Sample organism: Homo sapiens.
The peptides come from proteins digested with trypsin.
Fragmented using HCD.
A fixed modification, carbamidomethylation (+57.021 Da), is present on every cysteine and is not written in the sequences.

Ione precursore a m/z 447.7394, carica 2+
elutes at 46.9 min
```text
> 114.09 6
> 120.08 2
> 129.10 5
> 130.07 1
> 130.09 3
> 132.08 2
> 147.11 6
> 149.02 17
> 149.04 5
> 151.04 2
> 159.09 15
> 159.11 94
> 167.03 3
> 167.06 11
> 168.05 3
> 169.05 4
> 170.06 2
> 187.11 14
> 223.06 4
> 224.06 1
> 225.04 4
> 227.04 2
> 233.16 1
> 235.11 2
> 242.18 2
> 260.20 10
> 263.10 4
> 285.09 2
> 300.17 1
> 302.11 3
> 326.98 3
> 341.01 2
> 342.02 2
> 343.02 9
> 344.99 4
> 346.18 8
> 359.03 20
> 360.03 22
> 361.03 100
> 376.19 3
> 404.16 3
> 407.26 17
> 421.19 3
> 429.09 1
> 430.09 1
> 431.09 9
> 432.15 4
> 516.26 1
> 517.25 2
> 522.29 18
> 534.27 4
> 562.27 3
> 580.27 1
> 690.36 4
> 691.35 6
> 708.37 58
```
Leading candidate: SVWN(deam)FLK (99%)
Intensity explained: 51%
Protein: Peroxisomal biogenesis factor 3 (PEX3, P56589)
Location: 4-10
Explained peaks: 147.11 -> y1, 260.20 -> y2, 407.26 -> y3, 522.29 -> y4, 708.37 -> y5, 187.11 -> b2, 129.10 -> y1-H2O, 130.09 -> y1-NH3, 242.18 -> y2-H2O, 691.35 -> y5-NH3, 346.18 -> y5-NH3(2+), 159.11 -> a2, 235.11 -> internal-N(deam)F-CO, 263.10 -> internal-N(deam)F, 302.11 -> internal-WN(deam), 376.19 -> internal-N(deam)FL, 562.27 -> internal-WN(deam)FL, 120.08 -> imm(F), 159.09 -> imm(W)